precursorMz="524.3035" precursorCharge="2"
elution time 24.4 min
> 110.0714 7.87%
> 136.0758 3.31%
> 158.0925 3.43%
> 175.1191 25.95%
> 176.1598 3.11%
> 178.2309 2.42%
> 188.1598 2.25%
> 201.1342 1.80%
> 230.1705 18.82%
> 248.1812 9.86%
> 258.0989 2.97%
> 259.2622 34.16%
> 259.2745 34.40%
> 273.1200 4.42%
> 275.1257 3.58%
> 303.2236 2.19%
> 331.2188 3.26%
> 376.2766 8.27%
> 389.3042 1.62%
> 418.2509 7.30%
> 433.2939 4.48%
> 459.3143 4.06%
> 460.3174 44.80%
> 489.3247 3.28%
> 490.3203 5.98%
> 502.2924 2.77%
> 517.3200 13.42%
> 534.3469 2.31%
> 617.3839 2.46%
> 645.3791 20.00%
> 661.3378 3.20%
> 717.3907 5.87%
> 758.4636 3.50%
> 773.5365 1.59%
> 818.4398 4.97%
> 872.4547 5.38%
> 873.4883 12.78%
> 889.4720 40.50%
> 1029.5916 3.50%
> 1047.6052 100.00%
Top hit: (+229.16)-TSVQIDR
Estimated probability: 0.99
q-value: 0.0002; Protein: Uncharacterized protein YaaN (yaaN, P37535); Protein positions: 144-150; Protein's organism: Bacillus subtilis; Observed mass: 1046.592 Da
Assignments: y1-NH3 158.09; y1 175.12; whole tag 230.17; y2-NH3 273.12; a1 303.22; b1 331.22; b2 418.25; a3 489.32; b3 517.32; a4 617.38; b4 645.38; y6 717.39; b5 758.46; b6 873.49; precursor 1047.61

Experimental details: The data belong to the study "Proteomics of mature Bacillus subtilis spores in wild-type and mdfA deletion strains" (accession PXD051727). In terms of species, the sample is from Bacillus subtilis PY79. Conditions of this sample: strain: PY79; material: mature spores; extract: high pH reversed-phase peptide fraction; fraction: 2. Protease: trypsin. Mass spectrometer: Orbitrap Fusion.